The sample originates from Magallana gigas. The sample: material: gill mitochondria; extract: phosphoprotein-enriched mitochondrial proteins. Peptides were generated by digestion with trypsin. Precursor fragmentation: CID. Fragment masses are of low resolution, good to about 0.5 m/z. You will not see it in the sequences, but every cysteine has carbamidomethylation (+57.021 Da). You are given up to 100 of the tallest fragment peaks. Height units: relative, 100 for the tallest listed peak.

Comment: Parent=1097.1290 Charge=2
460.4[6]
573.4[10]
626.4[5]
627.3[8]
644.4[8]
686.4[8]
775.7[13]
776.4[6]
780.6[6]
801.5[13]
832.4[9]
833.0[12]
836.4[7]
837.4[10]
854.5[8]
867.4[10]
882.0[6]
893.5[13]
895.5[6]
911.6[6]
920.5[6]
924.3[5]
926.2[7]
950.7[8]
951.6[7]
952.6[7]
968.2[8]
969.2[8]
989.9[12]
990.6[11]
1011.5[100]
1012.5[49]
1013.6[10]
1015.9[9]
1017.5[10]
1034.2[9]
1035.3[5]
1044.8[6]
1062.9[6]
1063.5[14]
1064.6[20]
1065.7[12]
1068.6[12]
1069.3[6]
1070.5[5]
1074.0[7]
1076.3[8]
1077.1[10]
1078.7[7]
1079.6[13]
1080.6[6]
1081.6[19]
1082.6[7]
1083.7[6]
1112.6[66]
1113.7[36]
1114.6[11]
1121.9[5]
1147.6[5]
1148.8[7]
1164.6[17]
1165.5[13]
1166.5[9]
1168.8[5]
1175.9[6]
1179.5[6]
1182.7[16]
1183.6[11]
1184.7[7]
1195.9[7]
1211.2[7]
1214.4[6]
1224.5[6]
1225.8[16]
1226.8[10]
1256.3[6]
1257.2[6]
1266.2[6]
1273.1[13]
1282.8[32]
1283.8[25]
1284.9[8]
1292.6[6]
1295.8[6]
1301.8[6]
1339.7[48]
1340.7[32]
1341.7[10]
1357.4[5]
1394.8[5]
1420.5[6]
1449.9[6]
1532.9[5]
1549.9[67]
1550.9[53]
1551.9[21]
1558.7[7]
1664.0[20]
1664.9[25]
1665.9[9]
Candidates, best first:
  TLESVNPLGGLTPLDILTAIR - high
Mods: none; Calculated monoisotopic mass: 2192.2416 Da; Precursor mass error: +0.8 ppm; Intensity explained: 64%; Bonds covered: 12 of 20; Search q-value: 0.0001; Source protein: dynamin GTPase (CGI_10003697, K1QY12)
Fragment matches: 460.4 -> y_4; 573.4 -> y_5; 626.4 -> b_6-H2O; 627.3 -> b_6-NH3; 644.4 -> b_6; 686.4 -> y_6; 775.7 -> y_15²⁺; 801.5 -> y_7; 836.4 -> b_8-H2O; 837.4 -> b_8-NH3; 854.5 -> b_8; 882.0 -> y_17²⁺; 893.5 -> b_9-H2O; 911.6 -> b_9; 1011.5 -> y_9; 1012.5 -> y_9+i; 1063.5 -> b_11-H2O; 1064.6 -> b_11-NH3; 1065.7 -> b_11-NH3+i; 1081.6 -> b_11; 1082.6 -> b_11+i; 1112.6 -> y_10; 1113.7 -> y_10+i; 1164.6 -> b_12-H2O; 1165.5 -> b_12-H2O+i; 1182.7 -> b_12; 1183.6 -> b_12+i; 1225.8 -> y_11; 1226.8 -> y_11+i; 1282.8 -> y_12; 1283.8 -> y_12+i; 1339.7 -> y_13; 1340.7 -> y_13+i; 1532.9 -> y_15-NH3; 1549.9 -> y_15; 1550.9 -> y_15+i; 1664.0 -> y_16; 1664.9 -> y_16+i